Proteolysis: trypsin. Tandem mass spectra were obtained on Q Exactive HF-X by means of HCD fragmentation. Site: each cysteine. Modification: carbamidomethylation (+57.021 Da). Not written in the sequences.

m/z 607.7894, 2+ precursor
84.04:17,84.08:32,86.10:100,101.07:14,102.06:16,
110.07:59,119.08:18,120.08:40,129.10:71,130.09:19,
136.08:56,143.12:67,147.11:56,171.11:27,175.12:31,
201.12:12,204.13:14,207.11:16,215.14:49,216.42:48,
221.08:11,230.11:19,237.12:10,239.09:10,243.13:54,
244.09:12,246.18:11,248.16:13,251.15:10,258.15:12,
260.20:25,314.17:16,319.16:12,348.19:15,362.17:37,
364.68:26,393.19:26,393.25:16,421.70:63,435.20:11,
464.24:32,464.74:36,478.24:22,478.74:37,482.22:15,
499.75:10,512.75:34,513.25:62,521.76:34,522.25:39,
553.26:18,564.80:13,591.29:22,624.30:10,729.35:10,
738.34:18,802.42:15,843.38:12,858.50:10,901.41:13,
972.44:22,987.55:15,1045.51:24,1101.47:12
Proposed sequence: LEAYNAAYDGK
ID confidence: almost certain, 99%
Formula: C54H79N13O19 | Error: +2.2 ppm | Share of listed intensity explained: 36% | Observed mass: 1213.564 Da | Order taken from the database: none
Peak annotations: 84.04 is imm(E-H2O), 84.08 is imm(K-NH3), 86.10 is imm(L/I), 102.06 is imm(E), 129.10 is y(1)-H2O, 130.09 is y(1)-NH3, 136.08 is imm(Y), 147.11 is y(1), 204.13 is y(2), 215.14 is a(2), 243.13 is b(2), 314.17 is b(3), 319.16 is y(3), 482.22 is y(4), 553.26 is y(5), 624.30 is y(6), 738.34 is y(7), 901.41 is y(8), 972.44 is y(9), 1101.47 is y(10)